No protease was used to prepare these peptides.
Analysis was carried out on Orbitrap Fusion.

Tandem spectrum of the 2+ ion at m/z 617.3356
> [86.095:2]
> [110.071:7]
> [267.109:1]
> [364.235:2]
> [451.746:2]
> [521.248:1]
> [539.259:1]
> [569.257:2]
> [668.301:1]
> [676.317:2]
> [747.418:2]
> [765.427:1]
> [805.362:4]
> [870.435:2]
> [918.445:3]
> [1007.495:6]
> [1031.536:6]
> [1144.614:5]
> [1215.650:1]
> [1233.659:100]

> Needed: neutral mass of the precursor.
Multiplying (m/z − 1.00728) by 2 gives a neutral mass of 1232.657 Da.

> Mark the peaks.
[(870.435, "y(8)"), (1007.495, "y(9)"), (364.235, "b(3)"), (765.427, "b(7)"), (451.746, "b(8)++"), (1031.536, "b(9)"), (1144.614, "b(10)"), (747.418, "b(7)-H2O"), (1233.659, "p"), (86.095, "Imm-L/I"), (110.071, "Imm-H")]

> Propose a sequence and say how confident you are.
ILHSNSIHELA (firm, 99%)